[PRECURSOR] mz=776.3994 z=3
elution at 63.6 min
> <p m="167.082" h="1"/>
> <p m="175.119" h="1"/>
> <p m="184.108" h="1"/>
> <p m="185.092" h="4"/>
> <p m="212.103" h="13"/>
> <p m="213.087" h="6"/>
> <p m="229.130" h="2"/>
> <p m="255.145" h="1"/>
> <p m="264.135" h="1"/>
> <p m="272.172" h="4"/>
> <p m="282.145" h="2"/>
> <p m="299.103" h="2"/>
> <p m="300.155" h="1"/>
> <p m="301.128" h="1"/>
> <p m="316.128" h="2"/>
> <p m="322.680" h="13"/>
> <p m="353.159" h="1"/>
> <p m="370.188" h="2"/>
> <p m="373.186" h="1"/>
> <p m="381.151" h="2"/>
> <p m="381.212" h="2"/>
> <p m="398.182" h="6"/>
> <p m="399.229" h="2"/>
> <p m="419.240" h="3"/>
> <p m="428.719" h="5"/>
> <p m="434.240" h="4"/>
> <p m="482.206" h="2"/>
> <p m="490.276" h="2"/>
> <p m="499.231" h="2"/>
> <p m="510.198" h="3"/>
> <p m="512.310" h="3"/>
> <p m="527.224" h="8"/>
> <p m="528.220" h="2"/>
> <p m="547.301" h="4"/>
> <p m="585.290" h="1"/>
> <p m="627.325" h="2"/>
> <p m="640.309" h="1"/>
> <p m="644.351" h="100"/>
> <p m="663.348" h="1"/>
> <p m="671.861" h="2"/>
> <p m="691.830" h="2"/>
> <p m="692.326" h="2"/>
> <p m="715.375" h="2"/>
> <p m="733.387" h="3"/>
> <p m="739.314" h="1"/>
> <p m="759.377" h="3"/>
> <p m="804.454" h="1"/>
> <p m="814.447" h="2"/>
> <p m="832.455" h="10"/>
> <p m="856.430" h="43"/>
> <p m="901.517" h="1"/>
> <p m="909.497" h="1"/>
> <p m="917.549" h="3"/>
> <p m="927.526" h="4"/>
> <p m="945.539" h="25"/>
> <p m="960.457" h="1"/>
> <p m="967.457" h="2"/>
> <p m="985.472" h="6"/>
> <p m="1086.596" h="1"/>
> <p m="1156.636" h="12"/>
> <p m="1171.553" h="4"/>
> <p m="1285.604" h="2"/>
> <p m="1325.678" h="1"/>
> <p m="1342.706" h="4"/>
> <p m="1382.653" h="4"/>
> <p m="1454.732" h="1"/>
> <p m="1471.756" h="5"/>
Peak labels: 175.12 y1, 272.17 y2, 419.24 y3, 490.28 y4, 547.30 y5, 644.35 y6, 322.68 y6(2+), 759.38 y7, 856.43 y8, 428.72 y8(2+), 985.47 y9, 1171.55 y10, 1285.60 y11, 1382.65 y12, 691.83 y12(2+), 434.24 b4, 733.39 b7, 832.46 b8, 945.54 b9, 1156.64 b11, 1342.71 b12, 671.86 b12(2+), 1471.76 b13, 255.15 y2-NH3, 627.33 y6-NH3, 967.46 y9-H2O, 715.38 b7-H2O, 814.45 b8-H2O, 927.53 b9-H2O, 1325.68 b12-NH3, 663.35 b12-NH3(2+), 1454.73 b13-NH3, 917.55 a9, 184.11 internal PN-CO, 185.09 internal PD-CO, 212.10 internal PN, 213.09 internal PD, 282.15 internal PTT-H2O, 300.16 internal PTT, 301.13 internal NW, 316.13 internal WE, 373.19 internal PGAF, 398.18 internal PNW, 512.31 internal PTTVL, 527.22 internal PNWE, 692.33 y12(2+)+i
Shortlist:
1) KTGFPTTVLPNWEPDPGAFPR (confidence 0.99)
Share of listed intensity explained: 91%

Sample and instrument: The sample was obtained from Maribacter sp. MAR_2009_72. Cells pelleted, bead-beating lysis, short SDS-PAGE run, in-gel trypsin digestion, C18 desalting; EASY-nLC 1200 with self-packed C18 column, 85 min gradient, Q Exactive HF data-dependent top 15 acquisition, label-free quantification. Conditions of this sample: strain: MAR_2009_72 (DSM 29384); material: cells; medium: HaHa_100V with 0.3 g/L casamino acids; treatment: galactose; dose: 2 g/L; time: harvest at OD600 0.25. Proteolysis was carried out with trypsin. Peptides were fragmented with HCD and the spectra were recorded on Q Exactive HF.